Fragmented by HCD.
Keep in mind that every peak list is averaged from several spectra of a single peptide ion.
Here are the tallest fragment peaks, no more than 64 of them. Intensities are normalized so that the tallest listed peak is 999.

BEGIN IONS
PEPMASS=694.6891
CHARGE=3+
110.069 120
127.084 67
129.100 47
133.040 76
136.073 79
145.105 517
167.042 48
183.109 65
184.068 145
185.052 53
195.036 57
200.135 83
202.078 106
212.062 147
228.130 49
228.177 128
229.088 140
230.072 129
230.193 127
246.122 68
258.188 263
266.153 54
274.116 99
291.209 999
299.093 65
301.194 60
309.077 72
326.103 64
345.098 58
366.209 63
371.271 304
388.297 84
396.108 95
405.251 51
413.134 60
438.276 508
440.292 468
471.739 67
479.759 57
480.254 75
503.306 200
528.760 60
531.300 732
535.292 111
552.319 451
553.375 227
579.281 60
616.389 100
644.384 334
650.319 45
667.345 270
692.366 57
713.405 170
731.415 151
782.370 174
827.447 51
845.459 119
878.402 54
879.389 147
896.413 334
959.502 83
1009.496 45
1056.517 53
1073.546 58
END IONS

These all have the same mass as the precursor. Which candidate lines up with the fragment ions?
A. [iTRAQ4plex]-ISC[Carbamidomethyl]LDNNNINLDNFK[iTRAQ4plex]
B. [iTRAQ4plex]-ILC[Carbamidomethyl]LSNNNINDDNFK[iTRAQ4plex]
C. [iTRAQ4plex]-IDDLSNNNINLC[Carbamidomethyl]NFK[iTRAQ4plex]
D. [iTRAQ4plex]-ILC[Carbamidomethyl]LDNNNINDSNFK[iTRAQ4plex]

(B)
For the b and y ions, the match counts are 5 for A, 15 for B, 4 for C and 7 for D.

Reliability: 99%
Peaks accounted for: C(cam) immonium (133.040) | tag ion (145.105) | internal SN-18 (184.068) | internal NI-28 (200.135) | internal SN (202.078) | internal NI (228.130) | internal NN (229.088) | internal ND (230.072) | a1 (230.193) | internal LC[Carbamidomethyl]-28 (246.122) | b1 (258.188) | internal LC[Carbamidomethyl] (274.116) | y1 (291.209) | internal NDD (345.098) | b2 (371.271) | y2 (438.276) | a3 (503.306) | b3 (531.300) | y3-17 (535.292) | y3 (552.319) | a4 (616.389) | b4 (644.384) | y4-17 (650.319) | y4 (667.345) | b5-18 (713.405) | b5 (731.415) | y5 (782.370) | b6-18 (827.447) | b6 (845.459) | y6-18 (878.402) | y6-17 (879.389) | y6 (896.413) | b7 (959.502) | y7 (1009.496) | b8-17 (1056.517) | b8 (1073.546)